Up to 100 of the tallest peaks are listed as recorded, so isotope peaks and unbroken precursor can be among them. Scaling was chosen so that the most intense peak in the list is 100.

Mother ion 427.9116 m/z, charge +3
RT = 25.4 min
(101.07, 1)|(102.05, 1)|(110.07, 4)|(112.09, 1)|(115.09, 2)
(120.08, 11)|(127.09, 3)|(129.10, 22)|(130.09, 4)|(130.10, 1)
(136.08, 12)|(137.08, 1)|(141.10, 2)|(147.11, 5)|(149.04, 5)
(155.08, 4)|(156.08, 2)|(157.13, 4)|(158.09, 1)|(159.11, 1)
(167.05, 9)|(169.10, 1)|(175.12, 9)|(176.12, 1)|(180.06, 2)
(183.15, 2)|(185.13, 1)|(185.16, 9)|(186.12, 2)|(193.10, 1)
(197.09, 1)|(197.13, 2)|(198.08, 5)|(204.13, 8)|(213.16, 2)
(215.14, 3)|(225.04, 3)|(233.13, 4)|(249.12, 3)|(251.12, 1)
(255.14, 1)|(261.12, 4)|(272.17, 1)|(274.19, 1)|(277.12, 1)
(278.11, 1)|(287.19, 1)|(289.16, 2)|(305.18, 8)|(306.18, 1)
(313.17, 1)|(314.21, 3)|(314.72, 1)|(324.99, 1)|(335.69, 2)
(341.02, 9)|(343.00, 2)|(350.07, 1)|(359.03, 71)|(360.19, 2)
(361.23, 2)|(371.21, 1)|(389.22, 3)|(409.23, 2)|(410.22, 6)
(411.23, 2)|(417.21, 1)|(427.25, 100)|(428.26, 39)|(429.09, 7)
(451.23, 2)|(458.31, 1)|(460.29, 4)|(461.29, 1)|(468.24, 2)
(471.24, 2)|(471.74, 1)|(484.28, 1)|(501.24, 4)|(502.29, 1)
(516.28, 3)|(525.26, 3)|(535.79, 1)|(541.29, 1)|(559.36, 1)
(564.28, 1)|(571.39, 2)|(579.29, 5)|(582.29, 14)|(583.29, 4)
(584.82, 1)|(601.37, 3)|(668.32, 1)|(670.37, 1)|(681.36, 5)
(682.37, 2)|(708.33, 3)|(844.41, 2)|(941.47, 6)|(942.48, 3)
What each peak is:
129.10 → y1-H2O
130.09 → y1-NH3
130.10 → y1-H2O iso1
136.08 → immonium Y
137.08 → immonium Y iso1
147.11 → y1
185.16 → a2
186.12 → y2-H2O
204.13 → y2
213.16 → b2
278.11 → GGY internal
305.18 → y3
306.18 → y3 iso1
360.19 → PYV internal
389.22 → KPY internal
417.21 → PYVG internal
468.24 → y4
471.24 → y9(2+)
471.74 → y9(2+) iso1
525.26 → y5
564.28 → y6-H2O
582.29 → y6
583.29 → y6 iso1
584.82 → y11(2+)
601.37 → b5
681.36 → y7
844.41 → y8
941.47 → y9
942.48 → y9 iso1
Proposed sequence: LVKPYVGGYTGK
Est. probability: 99%
Modifications: none
Chemical formula: C61H96N14O16
Precursor error: +0.1 ppm
Bond coverage: 11 of 11
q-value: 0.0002
Residues the ladder does not order: none

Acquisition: Protein digestion was performed with trypsin. Acquisition instrument: Q Exactive HF.